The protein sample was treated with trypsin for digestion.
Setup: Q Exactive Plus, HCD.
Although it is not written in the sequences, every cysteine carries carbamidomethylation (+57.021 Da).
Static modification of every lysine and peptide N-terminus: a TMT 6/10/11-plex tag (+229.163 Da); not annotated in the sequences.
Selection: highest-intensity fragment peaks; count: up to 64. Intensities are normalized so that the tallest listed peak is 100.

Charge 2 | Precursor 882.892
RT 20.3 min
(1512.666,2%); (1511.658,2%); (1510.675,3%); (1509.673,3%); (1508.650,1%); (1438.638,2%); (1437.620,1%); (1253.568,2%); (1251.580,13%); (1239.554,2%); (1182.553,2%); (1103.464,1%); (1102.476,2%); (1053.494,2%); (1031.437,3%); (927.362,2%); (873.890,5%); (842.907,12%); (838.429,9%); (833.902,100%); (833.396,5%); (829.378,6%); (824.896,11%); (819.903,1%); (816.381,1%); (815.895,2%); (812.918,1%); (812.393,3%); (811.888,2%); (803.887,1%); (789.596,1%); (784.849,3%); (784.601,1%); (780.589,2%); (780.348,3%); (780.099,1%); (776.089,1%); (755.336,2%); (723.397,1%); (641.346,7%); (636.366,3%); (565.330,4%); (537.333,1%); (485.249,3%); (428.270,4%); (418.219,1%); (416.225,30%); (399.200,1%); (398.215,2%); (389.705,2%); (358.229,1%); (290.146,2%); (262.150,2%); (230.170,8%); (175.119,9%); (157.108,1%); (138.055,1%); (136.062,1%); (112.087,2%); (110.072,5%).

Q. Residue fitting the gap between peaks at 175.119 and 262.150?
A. Delta = 87.031; match: serine (S) (residue mass 87.032).

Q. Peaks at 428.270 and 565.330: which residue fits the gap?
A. The gap equals 137.060 and corresponds to histidine (H), which has a residue mass of 137.059.

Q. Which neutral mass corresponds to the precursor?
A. The calculation (m/z − 1.00728) × 2 returns 1763.769 Da.

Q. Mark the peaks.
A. 110.072 [immonium H] | 112.087 [immonium R-NH3] | 157.108 [y1-H2O] | 175.119 [y1] | 230.170 [cleaved tag] | 262.150 [y2] | 398.215 [y4-H2O] | 399.200 [y4-NH3] | 416.225 [y4] | 428.270 [b2] | 485.249 [y5-H3PO4] | 537.333 [a3] | 565.330 [b3] | 636.366 [b4] | 723.397 [b5] | 829.378 [y9-H3PO4] | 833.902 [p-H3PO4(2+)] | 838.429 [b6] | 873.890 [p-H2O(2+)] | 927.362 [y9] | 1031.437 [y11-H3PO4] | 1102.476 [y12-H3PO4] | 1182.553 [b10] | 1251.580 [b11-H3PO4]

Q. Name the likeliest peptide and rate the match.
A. PTHASDTGGES[Phospho]PGSR (prob. 99%)

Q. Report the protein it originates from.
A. Lipopolysaccharide-responsive and beige-like anchor protein (Lrba, Q9ESE1), residues 1760 to 1774.

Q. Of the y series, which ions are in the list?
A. y1, y2, y4 and y9.

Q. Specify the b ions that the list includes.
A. b2, b3, b4, b5, b6 and b10.

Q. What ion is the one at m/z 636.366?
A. Assignment for m/z 636.366: b4, i.e. the first 4 residues (PTHA), charge 1+.